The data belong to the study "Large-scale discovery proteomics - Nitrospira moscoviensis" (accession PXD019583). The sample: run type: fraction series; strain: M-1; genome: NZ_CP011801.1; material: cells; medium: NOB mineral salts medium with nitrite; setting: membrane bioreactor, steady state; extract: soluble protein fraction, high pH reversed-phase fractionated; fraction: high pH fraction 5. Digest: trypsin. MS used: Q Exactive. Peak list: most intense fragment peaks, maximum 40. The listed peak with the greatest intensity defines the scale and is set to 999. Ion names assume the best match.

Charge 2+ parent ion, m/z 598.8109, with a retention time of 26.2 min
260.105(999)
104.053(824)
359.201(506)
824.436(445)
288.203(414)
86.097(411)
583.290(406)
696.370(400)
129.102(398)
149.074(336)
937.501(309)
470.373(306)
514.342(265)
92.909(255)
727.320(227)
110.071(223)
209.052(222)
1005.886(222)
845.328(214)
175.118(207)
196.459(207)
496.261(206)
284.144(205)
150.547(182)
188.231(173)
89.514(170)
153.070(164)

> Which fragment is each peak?
- 175.118: y1
- 359.201: y3
- 496.261: y4
- 583.290: y5
- 696.370: y6
- 824.436: y7
- 260.105: b2
- 86.097: imm. L/I
- 104.053: imm. M
- 110.071: imm. H

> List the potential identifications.
MQIQLSHPSR
Confidence: high, 99%

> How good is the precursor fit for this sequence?
The theoretical value, m/z 598.8139, yields a relative error of -5.0 ppm.

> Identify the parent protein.
Putative Thiamine biosynthesis protein ThiS (NITMOv2_3748, A0A0K2GH15), residues 1 to 10.

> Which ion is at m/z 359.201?
You are looking at y3 at m/z 359.201, which corresponds to the last 3 residues (PSR), charge 1+.